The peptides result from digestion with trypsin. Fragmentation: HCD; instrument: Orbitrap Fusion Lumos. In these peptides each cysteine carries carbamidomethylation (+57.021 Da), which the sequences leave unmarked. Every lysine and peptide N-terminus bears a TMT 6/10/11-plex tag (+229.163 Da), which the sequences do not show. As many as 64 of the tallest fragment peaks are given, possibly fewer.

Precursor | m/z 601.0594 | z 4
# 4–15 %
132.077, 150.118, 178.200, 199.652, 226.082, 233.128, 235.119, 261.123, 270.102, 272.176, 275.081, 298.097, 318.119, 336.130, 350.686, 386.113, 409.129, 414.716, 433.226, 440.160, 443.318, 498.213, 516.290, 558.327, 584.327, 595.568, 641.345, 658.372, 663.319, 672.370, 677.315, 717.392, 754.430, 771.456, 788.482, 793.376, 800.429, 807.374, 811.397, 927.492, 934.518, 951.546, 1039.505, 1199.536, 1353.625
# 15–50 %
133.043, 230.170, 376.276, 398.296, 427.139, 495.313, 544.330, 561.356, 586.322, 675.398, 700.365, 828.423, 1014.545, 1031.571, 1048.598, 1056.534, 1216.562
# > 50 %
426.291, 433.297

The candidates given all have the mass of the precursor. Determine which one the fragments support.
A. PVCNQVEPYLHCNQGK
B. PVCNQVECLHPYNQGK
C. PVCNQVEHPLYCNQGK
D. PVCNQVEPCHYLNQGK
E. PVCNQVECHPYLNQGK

The answer is E.

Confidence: near certain
Fragment annotation:
immonium C(cam): 133.04
intact tag: 230.17
internal PY-28: 233.13
internal HP: 235.12
internal PY: 261.12
internal CH-28: 270.10
internal CN: 275.08
internal CH: 298.10
y1: 376.28
a2: 398.30
internal ECH-18: 409.13
b2: 426.29
internal ECH: 427.14
y2: 433.30
y7-17(2+): 516.29
y3-17: 544.33
a3: 558.33
y3: 561.36
b3: 586.32
y4-17: 658.37
a4: 672.37
y4: 675.40
b9(2+): 677.32
b4: 700.37
y5-17: 771.46
y5: 788.48
a5: 800.43
b11(2+): 807.37
b5-17: 811.40
b5: 828.42
b6: 927.49
y6-17: 934.52
y6: 951.55
y7-17: 1031.57
b7-17: 1039.51
y7: 1048.60
b7: 1056.53
b8-17: 1199.54
b8: 1216.56
b9: 1353.63